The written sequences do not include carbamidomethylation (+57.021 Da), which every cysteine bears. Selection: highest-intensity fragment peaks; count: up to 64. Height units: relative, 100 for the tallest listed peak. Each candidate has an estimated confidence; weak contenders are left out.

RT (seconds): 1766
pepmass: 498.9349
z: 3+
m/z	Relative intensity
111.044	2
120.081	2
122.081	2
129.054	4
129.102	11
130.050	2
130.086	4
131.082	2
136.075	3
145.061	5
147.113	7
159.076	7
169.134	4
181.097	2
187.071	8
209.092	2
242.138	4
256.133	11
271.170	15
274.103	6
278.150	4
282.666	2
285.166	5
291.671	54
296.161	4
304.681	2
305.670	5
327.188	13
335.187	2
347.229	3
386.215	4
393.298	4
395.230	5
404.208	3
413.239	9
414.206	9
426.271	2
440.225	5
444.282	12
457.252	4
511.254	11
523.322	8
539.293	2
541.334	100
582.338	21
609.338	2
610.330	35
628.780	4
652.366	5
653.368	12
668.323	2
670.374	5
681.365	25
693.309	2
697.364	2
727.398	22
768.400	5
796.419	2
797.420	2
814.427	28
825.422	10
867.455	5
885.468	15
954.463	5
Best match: AGREPVASGEPPTVK
Chance of being right: 99%
Alternatives: none found
Modified residues: none; Theoretical neutral mass: 1493.7838 Da; Mass error: -0.6 ppm; Matched intensity: 78%; Backbone bonds with an ion: 11 of 14; Protein: Beta-taxilin (TXLNB, Q8N3L3); Stretches of unproven order: A1-R3, T13-V14
Marked peaks:
ion	m/z
y1-H2O	129.102
y1-NH3	130.086
int AS-CO	131.082
int SG	145.061
y1	147.113
int AS	159.076
int GE	187.071
b5²⁺	256.133
y5²⁺	271.170
int SGE	274.103
int PPT-H2O	278.150
b3	285.166
int PPT	296.161
b6²⁺	305.670
y3	347.229
a4	386.215
int PPTV	395.230
b9-H2O²⁺	404.208
b4	414.206
y4-H2O	426.271
int GREP	440.225
y4	444.282
b5	511.254
y5-H2O	523.322
y5	541.334
a6	582.338
b6	610.330
y6-H2O	652.366
a7	653.368
y6	670.374
b7	681.365
y7	727.398
b8	768.400
y8-H2O	796.419
a9	797.420
y8	814.427
b9	825.422
y9-H2O	867.455
y9	885.468
b10	954.463

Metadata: Material from Homo sapiens was analysed. Fragmentation method: HCD.